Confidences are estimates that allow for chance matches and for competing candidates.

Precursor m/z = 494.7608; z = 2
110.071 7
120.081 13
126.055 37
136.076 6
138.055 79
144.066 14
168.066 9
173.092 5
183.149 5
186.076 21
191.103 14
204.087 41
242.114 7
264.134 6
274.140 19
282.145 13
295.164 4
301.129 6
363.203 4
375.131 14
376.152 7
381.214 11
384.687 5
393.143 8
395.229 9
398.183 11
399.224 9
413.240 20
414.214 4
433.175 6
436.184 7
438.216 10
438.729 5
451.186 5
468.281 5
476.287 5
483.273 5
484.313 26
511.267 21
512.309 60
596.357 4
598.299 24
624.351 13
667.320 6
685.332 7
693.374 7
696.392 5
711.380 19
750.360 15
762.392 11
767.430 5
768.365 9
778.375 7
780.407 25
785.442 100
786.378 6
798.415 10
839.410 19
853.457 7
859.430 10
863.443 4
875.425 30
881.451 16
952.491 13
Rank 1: LPYHISSTA [secure]
Mods: none
Error: +4.5 ppm
Explained intensity: 27%
Species: Homo sapiens
Measured neutral mass: 987.507 Da
Fragment ions: imm(H) (110.071), imm(Y) (136.076), y2-H2O (173.092), a2 (183.149), y2 (191.103), PYH internal (398.183), YHI internal (414.214), y8²⁺ (438.216), a4 (483.273), b4 (511.267), a5 (596.357), PYHIS internal (598.299), b5 (624.351), PYHISS internal (685.332), b6-H2O (693.374), b6 (711.380), y7 (778.375), b7-H2O (780.407), b7 (798.415), y8 (875.425), b8-H2O (881.451)

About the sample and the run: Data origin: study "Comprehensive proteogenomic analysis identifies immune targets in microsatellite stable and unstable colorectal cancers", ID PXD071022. Material from Homo sapiens was analysed. Sample details: material: primary tumor tissue (colon); clinical group: colorectal adenocarcinoma; extract: HLA class I peptides (W6/32 immunoprecipitation). The samples were not digested with a protease. The mass spectrometer used for acquisition was Orbitrap Ascend.